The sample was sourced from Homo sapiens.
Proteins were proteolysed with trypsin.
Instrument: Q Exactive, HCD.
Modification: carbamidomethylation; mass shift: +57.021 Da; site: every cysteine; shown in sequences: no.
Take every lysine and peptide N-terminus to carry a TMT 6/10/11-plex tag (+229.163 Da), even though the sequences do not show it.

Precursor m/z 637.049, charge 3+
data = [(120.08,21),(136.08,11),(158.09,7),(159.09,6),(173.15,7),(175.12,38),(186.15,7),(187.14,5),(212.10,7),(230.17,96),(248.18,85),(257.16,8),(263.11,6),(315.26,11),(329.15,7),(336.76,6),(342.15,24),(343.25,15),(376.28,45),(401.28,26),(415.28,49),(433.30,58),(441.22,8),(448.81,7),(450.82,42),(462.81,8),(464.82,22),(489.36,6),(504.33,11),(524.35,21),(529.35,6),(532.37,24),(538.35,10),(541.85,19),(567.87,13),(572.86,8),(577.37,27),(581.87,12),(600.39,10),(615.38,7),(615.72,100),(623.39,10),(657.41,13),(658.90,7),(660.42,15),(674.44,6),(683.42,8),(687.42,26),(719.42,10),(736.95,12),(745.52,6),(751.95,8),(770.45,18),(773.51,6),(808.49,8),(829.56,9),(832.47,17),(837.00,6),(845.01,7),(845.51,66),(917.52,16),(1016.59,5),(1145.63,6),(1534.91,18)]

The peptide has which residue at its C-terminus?
Arginine [R].

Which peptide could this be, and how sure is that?
LKEVFSM(ox)AGVVVR
Est. probability: 0.99

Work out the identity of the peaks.
ion	m/z
y1	175.12
y5	529.35
y6	600.39
b1	343.25
b3	829.56
b3^2	415.28
b4^2	464.82
b5^2	538.35
b6^2	581.87
b9^2	719.42
y1-NH3	158.09
y2-NH3	257.16
y7-CH4SO	683.42
y8-CH4SO	770.45
y9-CH4SO	917.52
y10-CH4SO	1016.59
y11-CH4SO	1145.63
b6-H2O^2	572.86
a1	315.26
p-CH4SO^3	615.72
immonium F	120.08
cleaved tag	230.17

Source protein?
Heterogeneous nuclear ribonucleoprotein M (HNRNPM, P52272), residues 220 to 232.

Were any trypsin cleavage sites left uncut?
Total missed: 1 (after K2).

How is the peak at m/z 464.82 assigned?
For m/z 464.82, the assignment is b4^2: the first 4 residues (LKEV), charge 2+.

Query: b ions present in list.
b1, b3, b4, b5, b6 and b9.